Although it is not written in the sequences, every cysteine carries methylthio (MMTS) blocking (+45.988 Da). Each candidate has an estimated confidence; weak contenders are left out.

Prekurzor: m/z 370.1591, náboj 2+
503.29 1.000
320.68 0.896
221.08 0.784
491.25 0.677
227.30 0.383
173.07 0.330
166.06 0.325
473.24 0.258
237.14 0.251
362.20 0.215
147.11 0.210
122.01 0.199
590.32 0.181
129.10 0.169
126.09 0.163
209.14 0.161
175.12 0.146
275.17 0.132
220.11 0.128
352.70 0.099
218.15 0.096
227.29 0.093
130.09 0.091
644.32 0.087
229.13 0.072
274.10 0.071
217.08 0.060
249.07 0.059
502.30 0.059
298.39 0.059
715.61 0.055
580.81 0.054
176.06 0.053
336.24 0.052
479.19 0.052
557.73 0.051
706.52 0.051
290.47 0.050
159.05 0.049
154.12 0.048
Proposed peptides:
* CVESGAK (prob. 0.99)
Formula: C28H50N8O11S2; Error: -0.5 ppm; Explained intensity: 39%; Species: Arabidopsis thaliana; Order not shown by the fragments: none
Annotated peaks:
221.08 a2
491.25 y5
473.24 y5-18
362.20 y4
147.11 y1
122.01 a1
590.32 y6
129.10 y1-18
275.17 y3
218.15 y2
130.09 y1-17
274.10 ESG internal
249.07 b2

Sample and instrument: Sample organism: Arabidopsis thaliana. Sample details: strain: Col-0; material: seedlings, 7-day-old; extract: streptavidin pull-down of biotinylated proteins, on-bead trypsin digest. Enzyme: trypsin. Acquisition: HCD on Orbitrap Exploris 480.